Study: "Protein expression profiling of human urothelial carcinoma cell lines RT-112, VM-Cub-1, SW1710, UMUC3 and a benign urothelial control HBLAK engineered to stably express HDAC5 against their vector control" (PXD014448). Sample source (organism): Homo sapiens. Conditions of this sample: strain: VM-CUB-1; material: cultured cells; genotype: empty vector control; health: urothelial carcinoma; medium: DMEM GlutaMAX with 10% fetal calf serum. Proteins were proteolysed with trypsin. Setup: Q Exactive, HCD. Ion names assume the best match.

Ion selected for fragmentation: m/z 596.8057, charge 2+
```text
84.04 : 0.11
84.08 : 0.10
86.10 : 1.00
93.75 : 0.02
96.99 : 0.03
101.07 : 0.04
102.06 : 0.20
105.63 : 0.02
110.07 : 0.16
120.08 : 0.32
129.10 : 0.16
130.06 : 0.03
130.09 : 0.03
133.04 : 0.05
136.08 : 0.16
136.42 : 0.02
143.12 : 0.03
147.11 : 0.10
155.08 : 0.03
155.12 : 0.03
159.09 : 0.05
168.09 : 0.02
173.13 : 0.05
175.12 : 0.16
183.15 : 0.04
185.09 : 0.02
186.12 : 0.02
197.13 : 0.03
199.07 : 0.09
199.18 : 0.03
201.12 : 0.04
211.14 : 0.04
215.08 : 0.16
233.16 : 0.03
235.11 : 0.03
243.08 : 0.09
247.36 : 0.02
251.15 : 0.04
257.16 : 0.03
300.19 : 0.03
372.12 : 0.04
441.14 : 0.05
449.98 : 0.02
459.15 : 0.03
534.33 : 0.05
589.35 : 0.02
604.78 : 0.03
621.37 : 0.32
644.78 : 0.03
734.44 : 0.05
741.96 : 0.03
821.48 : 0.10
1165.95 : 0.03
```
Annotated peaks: [(84.04, "imm E-H2O"), (86.10, "imm L/I"), (102.06, "imm E"), (120.08, "imm F"), (173.13, "SL-CO internal"), (175.12, "y1"), (201.12, "SL internal"), (215.08, "a2"), (235.11, "SF internal"), (243.08, "b2"), (257.16, "y2-NH3"), (372.12, "b3"), (441.14, "b4-H2O"), (459.15, "b4"), (534.33, "y4"), (621.37, "y5"), (734.44, "y6"), (821.48, "y7")]
Interpretation: C[+39.9949]VESLSFIVR
Match confidence: 75%
Precursor neutral mass: 1191.597 Da